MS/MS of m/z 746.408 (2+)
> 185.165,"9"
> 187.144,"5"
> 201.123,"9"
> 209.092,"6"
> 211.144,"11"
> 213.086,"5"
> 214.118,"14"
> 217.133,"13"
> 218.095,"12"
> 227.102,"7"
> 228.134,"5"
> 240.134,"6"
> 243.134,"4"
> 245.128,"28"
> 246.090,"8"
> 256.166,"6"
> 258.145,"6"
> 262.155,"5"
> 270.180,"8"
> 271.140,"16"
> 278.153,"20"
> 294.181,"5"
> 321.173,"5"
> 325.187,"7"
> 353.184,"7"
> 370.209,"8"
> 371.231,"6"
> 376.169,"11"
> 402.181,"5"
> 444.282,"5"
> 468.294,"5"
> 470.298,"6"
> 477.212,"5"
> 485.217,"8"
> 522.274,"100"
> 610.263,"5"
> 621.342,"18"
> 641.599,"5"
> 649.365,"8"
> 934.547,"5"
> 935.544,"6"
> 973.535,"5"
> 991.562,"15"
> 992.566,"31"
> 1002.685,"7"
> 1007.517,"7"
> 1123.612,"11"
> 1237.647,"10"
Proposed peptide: VGVNMGSLIVPFMK (99%)
Elemental formula: C68H114N16O17S2
Calculated monoisotopic mass: 1490.7989 Da
Explained intensity: 46%
Cleavages seen: 7 of 13
Protein match: Sulfite reductase, dissimilatory-type, alpha subunit (dsrA-1, Q8K5E9)
Location: 334-347
Taxon: Chlorobaculum tepidum
Order not fixed by the main ion series: V1-V3, S7-I9, P11-F12, M13-K14
Peaks accounted for: y_2 = 278.15; y_4 = 522.27; y_5 = 621.34; y_8 = 934.55; y_9 = 991.56; b_3 = 256.17; b_4 = 370.21; b_4-NH3 = 353.18; internal-GSL-H2O = 240.13; internal-GSL = 258.15; internal-GVN = 271.14; internal-GSLI = 371.23; internal-PFM = 376.17; internal-GVNM = 402.18; y_8 isotope = 935.54

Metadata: Material from Chlorobaculum tepidum TLS was analysed. Recorded for this sample: material: whole cell lysate; time: 40 hours post incubation. Proteins were proteolysed with trypsin. Ions fragmented via HCD.